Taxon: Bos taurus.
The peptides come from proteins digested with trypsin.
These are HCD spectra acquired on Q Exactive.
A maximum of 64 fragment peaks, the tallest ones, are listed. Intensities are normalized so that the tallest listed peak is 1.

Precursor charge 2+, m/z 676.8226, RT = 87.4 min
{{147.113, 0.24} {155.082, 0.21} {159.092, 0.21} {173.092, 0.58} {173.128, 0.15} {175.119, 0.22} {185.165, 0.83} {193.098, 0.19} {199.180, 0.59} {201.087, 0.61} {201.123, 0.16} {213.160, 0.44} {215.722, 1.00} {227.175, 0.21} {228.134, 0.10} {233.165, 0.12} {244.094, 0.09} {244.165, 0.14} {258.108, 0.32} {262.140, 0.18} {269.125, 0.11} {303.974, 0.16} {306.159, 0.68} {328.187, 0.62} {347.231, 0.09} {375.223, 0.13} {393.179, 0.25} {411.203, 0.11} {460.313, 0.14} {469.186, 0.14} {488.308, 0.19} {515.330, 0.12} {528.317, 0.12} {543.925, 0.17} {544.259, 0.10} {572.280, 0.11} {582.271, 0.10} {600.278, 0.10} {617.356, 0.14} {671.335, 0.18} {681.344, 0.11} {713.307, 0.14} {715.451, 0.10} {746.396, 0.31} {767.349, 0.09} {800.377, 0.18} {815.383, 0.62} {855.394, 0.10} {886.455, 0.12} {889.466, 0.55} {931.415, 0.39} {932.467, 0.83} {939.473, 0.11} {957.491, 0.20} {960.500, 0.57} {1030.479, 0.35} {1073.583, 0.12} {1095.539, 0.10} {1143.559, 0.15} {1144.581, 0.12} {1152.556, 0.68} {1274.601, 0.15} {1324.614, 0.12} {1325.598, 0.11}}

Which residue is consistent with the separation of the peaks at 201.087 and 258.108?
The observed gap, 57.021, agrees with the residue mass of glycine (G), 57.021.

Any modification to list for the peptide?
The answer is no.

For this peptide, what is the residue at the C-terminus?
K, lysine.

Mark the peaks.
[(147.113, "y1"), (159.092, "immonium W"), (173.092, "a2"), (201.087, "b2"), (258.108, "b3"), (262.140, "y2"), (375.223, "y3"), (488.308, "y4"), (617.356, "y5"), (746.396, "y6"), (932.467, "y7"), (1095.539, "y8"), (1152.556, "y9")]

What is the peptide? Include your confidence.
AEGYWEELLDK - almost certain
Likely interfering peptide: LISLTDENALAGNEELTVK [z=3] - b2 227.175, y3 347.231, y4 460.313, b8 886.455, y8 889.466, b9 957.491, y9 960.500, y10 1073.583